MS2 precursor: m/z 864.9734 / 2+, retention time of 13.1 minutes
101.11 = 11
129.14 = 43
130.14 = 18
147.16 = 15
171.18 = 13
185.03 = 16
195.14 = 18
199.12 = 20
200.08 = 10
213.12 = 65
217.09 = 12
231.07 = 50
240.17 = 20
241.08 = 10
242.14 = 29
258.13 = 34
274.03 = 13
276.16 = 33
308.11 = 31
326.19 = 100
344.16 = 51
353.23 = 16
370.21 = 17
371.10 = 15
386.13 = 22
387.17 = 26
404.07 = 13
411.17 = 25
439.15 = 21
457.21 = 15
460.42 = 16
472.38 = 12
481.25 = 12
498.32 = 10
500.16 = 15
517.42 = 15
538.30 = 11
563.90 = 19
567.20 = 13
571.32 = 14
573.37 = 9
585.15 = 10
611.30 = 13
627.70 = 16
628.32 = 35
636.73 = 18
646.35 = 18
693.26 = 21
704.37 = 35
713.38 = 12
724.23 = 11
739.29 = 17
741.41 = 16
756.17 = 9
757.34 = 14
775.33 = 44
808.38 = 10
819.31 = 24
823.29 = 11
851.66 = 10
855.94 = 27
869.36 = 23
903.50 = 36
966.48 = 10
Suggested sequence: ETLIQQLKEELQEK (confident, 99%)
Monoisotopic mass: 1727.9305 Da | Mass error: +1.0 ppm | Backbone bonds with an ion: 11 of 13 | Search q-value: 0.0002 | Neutral mass: 1727.932 Da | Stretches of unproven order: E1-T2
Peak labels:
y1 147.16
y2 276.16
y3 404.07
y4 517.42
y5 646.35
y6 775.33
y7 903.50
b2 231.07
b3 344.16
b4 457.21
b6 713.38
y1-H2O 129.14
y2-H2O 258.13
y3-NH3 387.17
y6-H2O 757.34
b2-H2O 213.12
b3-H2O 326.19
b4-H2O 439.15
b7-H2O 808.38
y5-H2O or y10-H2O++ 628.32
precursor-H2O++ 855.94

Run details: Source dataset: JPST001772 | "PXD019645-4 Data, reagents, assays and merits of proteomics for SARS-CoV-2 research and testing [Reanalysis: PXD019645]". Proteins were cut into peptides with trypsin. Spectrometer: Orbitrap Fusion Lumos. Expect fragment mass errors of up to 0.5 m/z.